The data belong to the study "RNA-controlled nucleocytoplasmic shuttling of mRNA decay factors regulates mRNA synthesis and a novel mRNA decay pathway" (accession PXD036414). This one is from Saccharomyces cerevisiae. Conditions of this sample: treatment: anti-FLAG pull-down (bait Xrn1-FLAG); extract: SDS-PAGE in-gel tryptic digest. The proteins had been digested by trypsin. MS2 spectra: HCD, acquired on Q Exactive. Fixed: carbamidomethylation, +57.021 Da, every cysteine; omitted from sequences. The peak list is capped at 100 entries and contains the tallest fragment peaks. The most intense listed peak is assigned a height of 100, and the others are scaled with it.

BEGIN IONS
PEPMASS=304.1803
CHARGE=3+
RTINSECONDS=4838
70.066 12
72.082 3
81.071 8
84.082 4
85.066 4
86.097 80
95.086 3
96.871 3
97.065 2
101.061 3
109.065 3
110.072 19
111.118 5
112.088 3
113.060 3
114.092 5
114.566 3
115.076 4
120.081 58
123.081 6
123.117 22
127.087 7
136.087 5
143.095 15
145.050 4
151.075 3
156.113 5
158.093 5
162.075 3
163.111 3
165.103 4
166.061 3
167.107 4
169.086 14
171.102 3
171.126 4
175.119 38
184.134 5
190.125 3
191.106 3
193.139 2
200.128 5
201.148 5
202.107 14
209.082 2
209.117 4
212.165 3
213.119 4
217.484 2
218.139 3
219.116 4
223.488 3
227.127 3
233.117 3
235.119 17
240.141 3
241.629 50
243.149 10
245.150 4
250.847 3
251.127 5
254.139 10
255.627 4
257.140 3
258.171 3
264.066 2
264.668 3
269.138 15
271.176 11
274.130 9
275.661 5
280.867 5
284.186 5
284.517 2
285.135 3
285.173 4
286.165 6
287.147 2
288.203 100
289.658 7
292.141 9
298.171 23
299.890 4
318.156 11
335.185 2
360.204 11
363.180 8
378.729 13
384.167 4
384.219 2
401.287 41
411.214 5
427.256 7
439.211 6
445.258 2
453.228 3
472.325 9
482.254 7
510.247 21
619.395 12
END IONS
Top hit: RTHDLIR (prob. 0.60) or anything else (prob. 0.40)
Neutral mass: 909.519 Da
What each peak is: y_1 = 175.119 | y_2 = 288.203 | y_3 = 401.287 | y_3^2+ = 201.148 | b_4 = 510.247 | b_4^2+ = 255.627 | y_1-NH3 = 158.093 | y_2-NH3 = 271.176 | immonium L/I = 86.097 | immonium H = 110.072 | immonium R-NH3 = 112.088